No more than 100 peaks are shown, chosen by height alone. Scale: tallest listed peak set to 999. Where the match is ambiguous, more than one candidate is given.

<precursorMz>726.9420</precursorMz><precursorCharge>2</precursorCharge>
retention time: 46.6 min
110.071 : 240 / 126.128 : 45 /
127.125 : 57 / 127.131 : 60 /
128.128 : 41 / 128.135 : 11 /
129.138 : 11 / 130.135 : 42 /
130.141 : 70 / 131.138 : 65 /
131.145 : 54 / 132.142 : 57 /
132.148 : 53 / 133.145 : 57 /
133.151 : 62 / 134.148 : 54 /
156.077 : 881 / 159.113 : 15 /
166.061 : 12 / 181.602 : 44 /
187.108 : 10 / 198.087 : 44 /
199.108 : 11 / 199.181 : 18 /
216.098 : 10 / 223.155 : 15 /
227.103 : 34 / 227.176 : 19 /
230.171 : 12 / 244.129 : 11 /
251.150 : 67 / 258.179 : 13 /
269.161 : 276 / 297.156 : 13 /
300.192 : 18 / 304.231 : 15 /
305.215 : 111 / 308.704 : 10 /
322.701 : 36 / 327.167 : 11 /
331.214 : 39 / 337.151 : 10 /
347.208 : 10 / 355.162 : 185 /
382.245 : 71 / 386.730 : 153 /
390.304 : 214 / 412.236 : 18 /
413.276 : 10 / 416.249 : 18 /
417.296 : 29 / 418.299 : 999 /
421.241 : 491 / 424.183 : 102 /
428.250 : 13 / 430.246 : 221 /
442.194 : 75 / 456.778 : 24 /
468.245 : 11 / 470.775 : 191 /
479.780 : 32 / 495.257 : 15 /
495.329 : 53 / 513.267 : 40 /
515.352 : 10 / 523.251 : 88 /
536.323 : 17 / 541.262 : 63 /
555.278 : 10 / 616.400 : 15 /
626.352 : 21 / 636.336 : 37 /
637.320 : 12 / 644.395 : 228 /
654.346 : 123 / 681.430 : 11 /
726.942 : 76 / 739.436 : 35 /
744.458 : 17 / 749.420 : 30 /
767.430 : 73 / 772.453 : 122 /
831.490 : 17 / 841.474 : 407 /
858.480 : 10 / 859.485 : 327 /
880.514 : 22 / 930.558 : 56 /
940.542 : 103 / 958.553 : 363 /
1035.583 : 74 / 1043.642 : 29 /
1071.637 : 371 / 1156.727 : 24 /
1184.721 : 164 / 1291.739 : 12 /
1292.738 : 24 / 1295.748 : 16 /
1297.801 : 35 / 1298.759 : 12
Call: [+304.2071]-IPEQSVLLLH
Confidence: very high
Modifications: a TMTpro tag on the N-terminus
Precursor mass error: +1.5 ppm
Cleavages seen: 9 of 9
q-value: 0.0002
Protein match: Aspartate aminotransferase, mitochondrial (Got2, P05202)
Specificity: one end was not made by the enzyme
Order not shown by the fragments: none
Labelled peaks:
418.299 b1
156.077 y1
841.474 b5-H2O
1071.637 b7
958.553 b6
859.485 b5
269.161 y2
110.071 immonium H
644.395 b3
390.304 a1
355.162 int PEQ
1184.721 b8
654.346 int PEQSVL
772.453 b4
305.215 cleaved tag
940.542 b6-H2O
726.942 parent++
442.194 int PEQS
1035.583 y9
382.245 y3
130.141 tag reporter
251.150 y2-H2O
131.138 tag reporter
541.262 int PEQSV
133.151 tag reporter
127.131 tag reporter
133.145 tag reporter
127.125 tag reporter
132.142 tag reporter
930.558 a6
131.145 tag reporter
134.148 tag reporter
132.148 tag reporter
495.329 y4
126.128 tag reporter
198.087 int QS-H2O
130.135 tag reporter
128.128 tag reporter
1297.801 b9
227.103 int PE
1043.642 a7
1156.727 a8
227.176 int LL
300.192 int SVL
199.181 int LL-CO
744.458 a4
831.490 a5
616.400 a3
159.113 int SV-CO
428.250 int QSVL
128.135 tag reporter
129.138 tag reporter
199.108 int PE-CO
681.430 y6
413.276 int SVLL
515.352 b2
187.108 int SV
337.151 int PEQ-H2O
216.098 int QS

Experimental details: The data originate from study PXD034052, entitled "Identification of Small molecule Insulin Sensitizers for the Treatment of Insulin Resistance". Organism(s): Mus musculus. Sample details: multiplex: pooled TMTpro-16plex channels of mixed experimental conditions. The digestion used trypsin. Instrument: Orbitrap Eclipse (fragmentation by HCD).